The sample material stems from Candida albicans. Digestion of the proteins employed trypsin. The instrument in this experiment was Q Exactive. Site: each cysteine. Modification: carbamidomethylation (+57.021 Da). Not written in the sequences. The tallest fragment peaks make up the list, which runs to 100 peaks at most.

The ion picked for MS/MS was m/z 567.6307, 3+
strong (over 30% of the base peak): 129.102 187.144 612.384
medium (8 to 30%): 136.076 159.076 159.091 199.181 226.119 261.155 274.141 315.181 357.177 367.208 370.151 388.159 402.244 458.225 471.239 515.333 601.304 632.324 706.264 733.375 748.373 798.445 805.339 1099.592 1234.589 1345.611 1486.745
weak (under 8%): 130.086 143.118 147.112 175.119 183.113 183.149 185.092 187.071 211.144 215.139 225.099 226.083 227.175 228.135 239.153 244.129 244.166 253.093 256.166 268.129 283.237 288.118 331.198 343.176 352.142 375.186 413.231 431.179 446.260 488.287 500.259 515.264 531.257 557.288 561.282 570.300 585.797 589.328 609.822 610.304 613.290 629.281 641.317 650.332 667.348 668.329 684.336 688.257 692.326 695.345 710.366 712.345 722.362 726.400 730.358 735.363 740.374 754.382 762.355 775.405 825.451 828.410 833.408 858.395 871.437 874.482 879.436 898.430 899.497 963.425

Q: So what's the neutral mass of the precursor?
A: M = (m/z − 1.00728) × 3 = 1699.870 Da.

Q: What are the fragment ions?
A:
ion	m/z
y_1	147.112
y_2	261.155
y_4	488.287
y_5	589.328
y_6	775.405
y_7	874.482
y_9	1099.592
y_12	1486.745
b_2	215.139
y_1-18	129.102
y_1-17	130.086
y_2-17	244.129
y_10-18^2+	609.822
y_10-17^2+	610.304
y_12-17^2+	735.363
b_12-17^2+	712.345
a_2	187.144
int. YSH-18	370.151
int. YSH	388.159
int. QVWT	515.264
int. PQVWTQ	740.374
imm(Y)	136.076
imm(W)	159.091

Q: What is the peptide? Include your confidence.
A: TIYSHPQVWTQVNK (confidence 0.99)

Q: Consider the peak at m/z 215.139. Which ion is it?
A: The peak at m/z 215.139 is assigned to b_2, which represents the first 2 residues (TI), charge 1+.

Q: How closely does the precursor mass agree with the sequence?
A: The error is +1.2 ppm relative to the theoretical m/z of 567.6300.

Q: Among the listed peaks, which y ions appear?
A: y1, y2, y4, y5, y6, y7, y9 and y12.

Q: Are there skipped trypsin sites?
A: Missed sites: 0.